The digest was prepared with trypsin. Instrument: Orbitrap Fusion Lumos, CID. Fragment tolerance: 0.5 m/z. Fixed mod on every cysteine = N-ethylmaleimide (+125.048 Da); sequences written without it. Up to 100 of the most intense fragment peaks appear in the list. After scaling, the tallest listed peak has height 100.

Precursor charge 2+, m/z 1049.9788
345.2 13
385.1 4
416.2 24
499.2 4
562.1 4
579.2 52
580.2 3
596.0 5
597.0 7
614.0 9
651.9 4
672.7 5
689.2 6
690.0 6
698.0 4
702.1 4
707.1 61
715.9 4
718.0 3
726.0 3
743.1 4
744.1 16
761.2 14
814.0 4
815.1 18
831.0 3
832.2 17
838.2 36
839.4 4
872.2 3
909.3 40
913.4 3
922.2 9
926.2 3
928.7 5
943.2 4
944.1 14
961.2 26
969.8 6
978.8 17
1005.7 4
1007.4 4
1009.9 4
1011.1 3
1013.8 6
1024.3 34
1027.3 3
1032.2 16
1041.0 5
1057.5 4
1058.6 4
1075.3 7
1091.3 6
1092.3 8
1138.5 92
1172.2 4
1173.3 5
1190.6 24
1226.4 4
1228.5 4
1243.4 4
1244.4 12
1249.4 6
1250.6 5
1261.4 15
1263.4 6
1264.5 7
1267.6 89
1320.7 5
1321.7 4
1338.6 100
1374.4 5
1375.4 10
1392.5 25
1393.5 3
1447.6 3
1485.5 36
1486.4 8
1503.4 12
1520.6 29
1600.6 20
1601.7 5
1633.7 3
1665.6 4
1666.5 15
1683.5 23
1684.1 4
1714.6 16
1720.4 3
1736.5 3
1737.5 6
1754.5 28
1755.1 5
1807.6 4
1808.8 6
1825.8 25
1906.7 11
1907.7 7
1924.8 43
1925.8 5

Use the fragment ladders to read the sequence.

The 2+ precursor at m/z 1049.9788 corresponds to a neutral mass of 2097.943 Da.

y series, C-terminal residue first, counted from water plus a proton (19.018):
y ion 345.2: +326.2 = possibly Y + Y
y ion 416.2: +71.0 = A
y ion 579.2: +163.0 = Y
y ion 707.1: +127.9 = K/Q
y ion 838.2: +131.1 = M
y ion 909.3: +71.1 = A
y ion 1024.3: +115.0 = D
y ion 1138.5: +114.2 = N
y ion 1267.6: +129.1 = E
y ion 1338.6: +71.0 = A
y ion 1485.5: +146.9 = F
y ion 1600.6: +115.1 = D
y ion 1714.6: +114.0 = N
Delta mass, final y ion to intact peptide (MH+): 384.4 = possibly C(+125.05) + R (order not shown)

b series, N-terminal residue first, counted from a proton (1.007):
b ion 385.1: +384.1 = possibly C(+125.05) + R (order not shown)
b ion 499.2: +114.1 = N
b ion 614.0: +114.8 = D
b ion 761.2: +147.2 = F
b ion 832.2: +71.0 = A
b ion 961.2: +129.0 = E
b ion 1075.3: +114.1 = N
b ion 1190.6: +115.3 = D
b ion 1261.4: +70.8 = A
b ion 1392.5: +131.1 = M
b ion 1520.6: +128.1 = K/Q
b ion 1683.5: +162.9 = Y
b ion 1754.5: +71.0 = A
b ion 1924.8: +170.3 = possibly A + V, or G + L/I (order not shown)
Remaining mass between the last b ion and MH+ - H2O: 156.1 = R

So far the sequence reads {384.1}NDFAENDAM(K/Q)YA{170.3}R, with masses in place of the unread parts.

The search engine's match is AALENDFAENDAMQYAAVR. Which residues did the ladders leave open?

Gap 384.1 -> AALE (384.201)
Gap 170.3 -> AV (170.106)
Calculated mass 2097.943 Da; observed 2097.943 Da.

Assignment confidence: 99%
Labelled peaks:
| m/z | ion |
|---|---|
| 345.2 | y3 |
| 416.2 | y4 |
| 579.2 | y5 |
| 707.1 | y6 |
| 838.2 | y7 |
| 909.3 | y8 |
| 1024.3 | y9 |
| 1138.5 | y10 |
| 1267.6 | y11 |
| 1338.6 | y12 |
| 1485.5 | y13 |
| 1600.6 | y14 |
| 1714.6 | y15 |
| 922.2 | y16++ |
| 978.8 | y17++ |
| 385.1 | b4 |
| 499.2 | b5 |
| 614.0 | b6 |
| 761.2 | b7 |
| 832.2 | b8 |
| 961.2 | b9 |
| 1075.3 | b10 |
| 1190.6 | b11 |
| 1261.4 | b12 |
| 1392.5 | b13 |
| 1520.6 | b14 |
| 1683.5 | b15 |
| 1754.5 | b16 |
| 1924.8 | b18 |
| 562.1 | y5-NH3 |
| 1007.4 | y9-NH3 |
| 1249.4 | y11-H2O |
| 744.1 | b7-NH3 |
| 815.1 | b8-NH3 |
| 943.2 | b9-H2O |
| 944.1 | b9-NH3 |
| 1057.5 | b10-H2O |
| 1173.3 | b11-NH3 |
| 1243.4 | b12-H2O |
| 1244.4 | b12-NH3 |
| 1374.4 | b13-H2O |
| 1375.4 | b13-NH3 |
| 1503.4 | b14-NH3 |
| 1665.6 | b15-H2O |
| 1666.5 | b15-NH3 |
| 1736.5 | b16-H2O |
| 1737.5 | b16-NH3 |
| 1807.6 | b17-H2O |
| 1808.8 | b17-NH3 |
| 1906.7 | b18-H2O |
| 1825.8 | b17 or y16-H2O |
| 1041.0 | precursor-H2O++ |
| 580.2 | y5 isotope |
| 839.4 | y7 isotope |
| 1058.6 | b10-H2O isotope |
| 1393.5 | b13 isotope |
| 1486.4 | y13 isotope |
| 1601.7 | y14 isotope |
| 1925.8 | b18 isotope |